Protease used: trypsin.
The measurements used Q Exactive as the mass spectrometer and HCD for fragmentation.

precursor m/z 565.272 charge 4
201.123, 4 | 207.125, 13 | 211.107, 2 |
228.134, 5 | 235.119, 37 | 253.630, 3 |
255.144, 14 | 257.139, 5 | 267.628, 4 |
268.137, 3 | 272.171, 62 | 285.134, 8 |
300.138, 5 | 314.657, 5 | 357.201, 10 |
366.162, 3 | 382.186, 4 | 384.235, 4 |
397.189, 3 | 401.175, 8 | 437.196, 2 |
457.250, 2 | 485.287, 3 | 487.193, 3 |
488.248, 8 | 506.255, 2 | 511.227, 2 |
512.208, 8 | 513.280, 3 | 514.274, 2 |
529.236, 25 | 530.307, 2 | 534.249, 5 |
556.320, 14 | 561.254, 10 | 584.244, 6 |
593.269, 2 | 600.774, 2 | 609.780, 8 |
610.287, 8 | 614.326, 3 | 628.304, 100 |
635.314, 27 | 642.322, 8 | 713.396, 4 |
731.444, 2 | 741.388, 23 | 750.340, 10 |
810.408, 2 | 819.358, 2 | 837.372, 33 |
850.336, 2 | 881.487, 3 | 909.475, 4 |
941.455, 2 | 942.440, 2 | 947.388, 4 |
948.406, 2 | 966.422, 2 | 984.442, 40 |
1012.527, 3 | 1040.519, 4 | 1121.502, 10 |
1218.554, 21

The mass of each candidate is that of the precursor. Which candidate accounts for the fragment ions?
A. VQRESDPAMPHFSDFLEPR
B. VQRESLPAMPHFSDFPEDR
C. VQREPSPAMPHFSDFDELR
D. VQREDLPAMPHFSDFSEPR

D (VQREDLPAMPHFSDFSEPR).

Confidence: 99%
Identified fragments:
b5+	628.304
y2+	272.171
y8+	984.442
internal PH	235.119
y7+	837.372
y5+	635.314
internal QRED	529.236
b6+	741.388
y10+	1218.554
y2-NH3+	255.144
internal PH-CO	207.125
y9+	1121.502
y9++	561.254
y6+	750.340
y4+	488.248
internal HF	285.134
y10++ 13C	610.287
y10++	609.780
internal RED	401.175
internal PHFSD	584.244
b5++	314.657
b4++	257.139
b2+	228.134
internal PAM	300.138
internal PAMPH	534.249
b9+	1040.519
b3+	384.235
a6+	713.396
internal PHF	382.186
b8+	909.475
b4+	513.280
internal HFSD	487.193
a8+	881.487
internal PAMP	397.189
internal MPH	366.162
a9+	1012.527
y7-H2O+	819.358
internal AMPH	437.196
b2-NH3+	211.107
y8-H2O+	966.422
y10-H2O++	600.774